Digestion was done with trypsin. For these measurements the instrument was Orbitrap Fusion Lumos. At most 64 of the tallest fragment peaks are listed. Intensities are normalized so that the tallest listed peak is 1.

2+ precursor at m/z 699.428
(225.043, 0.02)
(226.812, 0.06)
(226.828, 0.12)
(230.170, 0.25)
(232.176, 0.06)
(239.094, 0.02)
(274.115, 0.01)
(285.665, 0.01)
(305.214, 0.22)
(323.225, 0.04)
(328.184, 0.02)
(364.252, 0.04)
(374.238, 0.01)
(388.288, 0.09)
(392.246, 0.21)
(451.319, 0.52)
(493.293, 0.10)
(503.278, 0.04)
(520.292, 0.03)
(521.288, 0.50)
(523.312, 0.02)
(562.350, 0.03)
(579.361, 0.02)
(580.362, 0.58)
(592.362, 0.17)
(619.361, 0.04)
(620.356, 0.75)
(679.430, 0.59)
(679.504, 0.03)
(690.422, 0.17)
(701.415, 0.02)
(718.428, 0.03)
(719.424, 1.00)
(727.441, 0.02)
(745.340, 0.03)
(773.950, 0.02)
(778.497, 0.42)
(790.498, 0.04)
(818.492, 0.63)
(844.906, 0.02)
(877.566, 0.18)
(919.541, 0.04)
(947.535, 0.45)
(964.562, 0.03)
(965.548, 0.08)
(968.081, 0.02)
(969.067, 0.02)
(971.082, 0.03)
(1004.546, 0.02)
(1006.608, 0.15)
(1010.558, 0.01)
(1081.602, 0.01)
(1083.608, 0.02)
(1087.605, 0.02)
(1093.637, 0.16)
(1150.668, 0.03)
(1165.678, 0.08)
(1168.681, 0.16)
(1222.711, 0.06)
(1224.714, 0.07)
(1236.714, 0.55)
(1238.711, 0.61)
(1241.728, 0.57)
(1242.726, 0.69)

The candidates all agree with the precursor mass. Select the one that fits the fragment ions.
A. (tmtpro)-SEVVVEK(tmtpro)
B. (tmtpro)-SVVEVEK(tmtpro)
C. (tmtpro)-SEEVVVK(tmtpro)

Candidate A: (tmtpro)-SEVVVEK(tmtpro). Matched ions (b and y): 12 for A, 8 for B and 6 for C.

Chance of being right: 99%
Ions assigned:
mz,ion
719.42,b4
620.36,b3
818.49,b5
679.43,y3
580.36,y2
451.32,y1
521.29,b2
947.54,b6
778.50,y4
305.21,cleaved tag
392.25,b1
877.57,y5
592.36,a3
690.42,parent-H2O++
1006.61,y6
493.29,a2
503.28,b2-H2O
790.50,a5
919.54,a6
364.25,a1
562.35,y2-H2O
701.42,b4-H2O
328.18,int EVV